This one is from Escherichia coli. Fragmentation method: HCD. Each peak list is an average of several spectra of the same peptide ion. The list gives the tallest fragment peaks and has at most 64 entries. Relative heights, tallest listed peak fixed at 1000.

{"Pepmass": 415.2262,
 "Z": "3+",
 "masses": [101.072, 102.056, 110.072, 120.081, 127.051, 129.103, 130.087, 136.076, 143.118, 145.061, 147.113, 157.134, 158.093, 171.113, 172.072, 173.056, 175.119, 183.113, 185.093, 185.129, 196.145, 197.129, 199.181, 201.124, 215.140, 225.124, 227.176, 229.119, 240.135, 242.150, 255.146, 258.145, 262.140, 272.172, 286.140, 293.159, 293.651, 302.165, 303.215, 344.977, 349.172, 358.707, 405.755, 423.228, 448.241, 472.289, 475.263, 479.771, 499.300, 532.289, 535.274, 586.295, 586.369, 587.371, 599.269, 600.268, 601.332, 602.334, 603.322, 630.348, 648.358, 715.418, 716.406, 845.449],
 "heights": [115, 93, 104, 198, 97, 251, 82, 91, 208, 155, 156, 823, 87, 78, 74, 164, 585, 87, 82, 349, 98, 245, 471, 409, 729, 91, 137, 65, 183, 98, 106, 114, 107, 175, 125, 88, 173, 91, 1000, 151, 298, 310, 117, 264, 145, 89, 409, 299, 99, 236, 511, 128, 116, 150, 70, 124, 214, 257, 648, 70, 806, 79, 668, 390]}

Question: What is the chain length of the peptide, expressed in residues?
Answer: The peptide is 11 residues long.

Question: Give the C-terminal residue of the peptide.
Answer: It is arginine (R).

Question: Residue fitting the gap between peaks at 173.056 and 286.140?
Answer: The peaks are 113.084 apart, matching leucine or isoleucine (L/I) with residue mass 113.084.

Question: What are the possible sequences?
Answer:
* DGIIEIQGDKR (99%)

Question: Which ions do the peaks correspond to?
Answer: imm(Q) = 101.072, imm(E) = 102.056, int. GI-CO = 143.118, a_2 = 145.061, y_1-NH3 = 158.093, int. GI = 171.113, b_2 = 173.056, y_1 = 175.119, int. II-CO = 199.181, int. II = 227.176, int. IQ = 242.150, a_3 = 258.145, b_3 = 286.140, y_5-H2O^2 = 293.159, y_5-NH3^2 = 293.651, y_5^2 = 302.165, y_2 = 303.215, y_6^2 = 358.707, y_7^2 = 423.228, y_4 = 475.263, y_8^2 = 479.771, y_5-NH3 = 586.295, y_5 = 603.322, y_6 = 716.406, y_7 = 845.449

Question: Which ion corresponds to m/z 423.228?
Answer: What appears at m/z 423.228 is y_7^2, namely the last 7 residues (EIQGDKR), charge 2+.

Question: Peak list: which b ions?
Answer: b2 and b3.

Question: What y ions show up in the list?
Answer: y1, y2, y4, y5, y6, y7 and y8.